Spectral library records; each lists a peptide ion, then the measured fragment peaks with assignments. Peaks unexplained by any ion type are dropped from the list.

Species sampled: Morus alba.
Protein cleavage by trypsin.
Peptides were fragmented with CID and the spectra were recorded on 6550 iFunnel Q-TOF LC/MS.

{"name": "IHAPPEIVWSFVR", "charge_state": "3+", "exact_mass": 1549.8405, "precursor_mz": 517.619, "mz": [60.0432,72.0794,86.0956,102.0547,110.0697,120.0793,159.0909,251.1454,322.1868,339.1653,508.2848,645.3345,694.3663,758.4125,793.4242,857.4840], "h": [15,100,97,13,14,19,20,13,10,22,30,22,42,24,13,17], "ann": ["immonium S","immonium V","immonium L/I","immonium E","immonium H","immonium F","immonium W","b2","b3","y5-NH3++","y4","b6","y5","b7","y6","b8"]}
ID confidence: 99%

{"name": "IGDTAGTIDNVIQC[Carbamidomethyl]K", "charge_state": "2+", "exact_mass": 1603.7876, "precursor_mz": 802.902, "mz": [86.0956,147.1099,217.0802,286.1379,307.1411,345.1395,435.1996,458.2244,616.2960,708.8311,761.3824,793.8856,794.3979,876.4158,989.5223,1090.5568,1147.5638,1218.5973], "h": [49,44,60,34,32,52,88,44,22,24,38,43,45,100,21,29,42,31], "ann": ["immonium L/I","y1","int. DT","b3","y2","int. GDTA","y3","b5","b7","y13-H2O++","y6","parent-H2O++","parent-NH3++","y7","y8","y9","y10","y11"]}
ID confidence: 99%

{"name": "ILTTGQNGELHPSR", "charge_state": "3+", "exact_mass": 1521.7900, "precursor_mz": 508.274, "mz": [74.0592,84.0444,86.0966,175.1163,199.1799,227.1747,328.2258,359.2062,496.2581,502.2683,502.5962,547.7706,598.2882,598.7938,609.3475,648.8231,705.3511], "h": [7,8,100,8,69,48,10,10,6,47,38,20,11,15,8,97,10], "ann": ["immonium T","immonium E-H2O","immonium L/I","y1","a2","b2","b3","y3","y4","parent-H2O+++","parent-NH3+++","y10++","y11++","y11++ isotope","y5","y12++","y13++"]}
ID confidence: 99%

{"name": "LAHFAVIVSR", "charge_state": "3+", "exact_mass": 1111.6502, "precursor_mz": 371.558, "mz": [72.0799,86.0958,181.1097,262.1515,322.1874,343.2065,361.2173,456.2995,474.3015,500.2864,540.2913,639.3563,752.4481], "h": [93,84,6,31,11,9,100,8,61,7,16,73,8], "ann": ["immonium V","immonium L/I","y3++","y2","b3","y3-H2O","y3","y4-H2O","y4","y9++","b5","b6","b7"]}
ID confidence: 99%